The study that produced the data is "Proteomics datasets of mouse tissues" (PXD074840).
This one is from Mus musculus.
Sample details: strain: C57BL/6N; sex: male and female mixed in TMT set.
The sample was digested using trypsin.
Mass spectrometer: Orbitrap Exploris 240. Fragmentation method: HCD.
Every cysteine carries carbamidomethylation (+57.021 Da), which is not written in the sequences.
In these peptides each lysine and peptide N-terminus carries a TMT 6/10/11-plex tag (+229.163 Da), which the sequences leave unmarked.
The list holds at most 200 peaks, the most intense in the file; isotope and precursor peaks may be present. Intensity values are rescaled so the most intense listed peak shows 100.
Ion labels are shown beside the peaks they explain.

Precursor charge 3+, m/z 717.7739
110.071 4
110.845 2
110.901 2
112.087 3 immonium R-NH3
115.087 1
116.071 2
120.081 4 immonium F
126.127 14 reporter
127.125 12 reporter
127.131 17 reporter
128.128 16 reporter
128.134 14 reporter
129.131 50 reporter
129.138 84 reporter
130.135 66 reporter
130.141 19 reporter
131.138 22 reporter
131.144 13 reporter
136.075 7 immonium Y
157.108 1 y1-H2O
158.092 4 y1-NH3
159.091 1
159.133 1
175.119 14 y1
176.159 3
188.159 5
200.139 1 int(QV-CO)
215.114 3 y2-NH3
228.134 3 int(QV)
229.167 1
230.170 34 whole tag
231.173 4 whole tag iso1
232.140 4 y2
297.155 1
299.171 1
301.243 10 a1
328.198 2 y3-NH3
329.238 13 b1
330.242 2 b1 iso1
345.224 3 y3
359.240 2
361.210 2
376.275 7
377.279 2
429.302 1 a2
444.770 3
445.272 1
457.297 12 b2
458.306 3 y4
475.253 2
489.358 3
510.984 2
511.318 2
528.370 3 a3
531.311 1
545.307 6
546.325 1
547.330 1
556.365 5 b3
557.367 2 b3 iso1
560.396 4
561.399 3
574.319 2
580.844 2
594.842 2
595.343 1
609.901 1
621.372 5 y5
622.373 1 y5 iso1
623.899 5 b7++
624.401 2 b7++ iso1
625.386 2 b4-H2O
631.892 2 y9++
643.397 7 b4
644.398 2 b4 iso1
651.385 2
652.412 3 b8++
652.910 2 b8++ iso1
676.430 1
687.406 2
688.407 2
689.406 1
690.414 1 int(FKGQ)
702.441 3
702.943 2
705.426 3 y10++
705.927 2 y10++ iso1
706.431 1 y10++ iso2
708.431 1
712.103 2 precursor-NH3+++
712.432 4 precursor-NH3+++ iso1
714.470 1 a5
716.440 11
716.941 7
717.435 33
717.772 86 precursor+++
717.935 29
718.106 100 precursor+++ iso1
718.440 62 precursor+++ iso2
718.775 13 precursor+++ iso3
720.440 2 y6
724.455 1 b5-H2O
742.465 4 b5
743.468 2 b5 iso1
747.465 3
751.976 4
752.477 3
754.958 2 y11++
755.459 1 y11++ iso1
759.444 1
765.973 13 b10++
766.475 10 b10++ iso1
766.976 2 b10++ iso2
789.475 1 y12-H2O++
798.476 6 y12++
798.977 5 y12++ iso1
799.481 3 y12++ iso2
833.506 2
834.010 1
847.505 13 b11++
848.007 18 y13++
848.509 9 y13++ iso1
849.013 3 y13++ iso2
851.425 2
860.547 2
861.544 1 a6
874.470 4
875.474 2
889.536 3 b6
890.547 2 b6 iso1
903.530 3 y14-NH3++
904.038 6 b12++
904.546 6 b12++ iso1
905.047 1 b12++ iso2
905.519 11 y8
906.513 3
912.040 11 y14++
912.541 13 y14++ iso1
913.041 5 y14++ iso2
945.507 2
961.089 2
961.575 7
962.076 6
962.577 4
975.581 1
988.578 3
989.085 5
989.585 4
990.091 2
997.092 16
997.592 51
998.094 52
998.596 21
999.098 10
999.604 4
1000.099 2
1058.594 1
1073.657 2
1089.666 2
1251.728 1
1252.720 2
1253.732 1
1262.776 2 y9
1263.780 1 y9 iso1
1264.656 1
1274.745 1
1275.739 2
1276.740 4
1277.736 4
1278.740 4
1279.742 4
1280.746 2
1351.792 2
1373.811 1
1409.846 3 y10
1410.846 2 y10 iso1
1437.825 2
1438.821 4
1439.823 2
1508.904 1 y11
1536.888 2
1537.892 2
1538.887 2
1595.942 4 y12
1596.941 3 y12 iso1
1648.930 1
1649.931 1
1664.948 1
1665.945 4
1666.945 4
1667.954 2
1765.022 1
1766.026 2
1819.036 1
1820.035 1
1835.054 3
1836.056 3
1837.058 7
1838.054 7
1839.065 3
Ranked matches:
#1 VQVSVFKGQVYILGR	0.99
Mods: only the fixed ones | Chemical formula: C95[13C]8H169N23[15N]2O24 | Calculated mass: 2150.2981 Da | Precursor mass error: +0.8 ppm | Explained intensity: 67% | Species: Mus musculus | Residues the ladder does not order: none